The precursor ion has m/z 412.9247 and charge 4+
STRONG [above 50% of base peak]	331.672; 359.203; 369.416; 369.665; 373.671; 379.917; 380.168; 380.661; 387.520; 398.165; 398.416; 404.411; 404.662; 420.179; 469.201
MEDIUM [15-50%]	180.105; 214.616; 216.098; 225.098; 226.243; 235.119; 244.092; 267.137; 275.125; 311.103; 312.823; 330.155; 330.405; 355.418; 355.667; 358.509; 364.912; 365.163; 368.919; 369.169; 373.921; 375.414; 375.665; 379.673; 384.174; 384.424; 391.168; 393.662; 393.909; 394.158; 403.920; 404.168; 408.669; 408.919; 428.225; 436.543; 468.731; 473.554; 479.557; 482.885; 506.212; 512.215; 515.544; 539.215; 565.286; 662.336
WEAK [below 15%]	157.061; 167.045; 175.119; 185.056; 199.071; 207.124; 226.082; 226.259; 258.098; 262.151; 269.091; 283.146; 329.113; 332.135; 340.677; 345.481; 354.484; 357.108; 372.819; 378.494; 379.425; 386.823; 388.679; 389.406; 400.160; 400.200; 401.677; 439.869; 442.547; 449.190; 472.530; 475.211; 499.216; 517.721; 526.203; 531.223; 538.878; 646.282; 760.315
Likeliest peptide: NEFSHHHPHS[Phospho]PSR
Confidence: 99%
PTMs: phosphorylation on S10; Elemental formula: C67H94N25O23P; Calculated monoisotopic mass: 1647.6692 Da; Source protein: (thale cress) hypothetical protein (At5g64850, A0A178UD07); Position in protein: 88-100; Precursor neutral mass: 1647.670 Da; Stretches of unproven order: S4-H5
Peak labels:
  175.119 y1
  262.151 y2
  359.203 y3
  180.105 y3 2+
  526.203 y4
  332.135 y5 2+
  760.315 y6
  380.661 y6 2+
  449.190 y7 2+
  517.721 y8 2+
  345.481 y8 3+
  420.179 y10 3+
  469.201 y11 3+
  512.215 y12 3+
  244.092 b2
  428.225 y4-H3PO4
  214.616 y4-H3PO4 2+
  565.286 y5-H3PO4
  283.146 y5-H3PO4 2+
  662.336 y6-H3PO4
  331.672 y6-H3PO4 2+
  400.200 y7-H3PO4 2+
  468.731 y8-H3PO4 2+
  226.082 b2-H2O
  216.098 a2
  408.669 p-NH3 4+
  499.216 int SHHH
  408.919 p-NH3 4+ iso1

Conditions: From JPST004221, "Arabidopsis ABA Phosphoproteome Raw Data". The sample was prepared from Arabidopsis thaliana. Recorded for this sample: strain: Col-0; genotype: wild type; material: shoot; treatment: abscisic acid (ABA); dose: 50 µM; time: 90 min; extract: phosphopeptide enrichment (HAMMOC). Digestion of the proteins employed trypsin. The peptide ions were fragmented by HCD; the mass spectrometer was Q Exactive.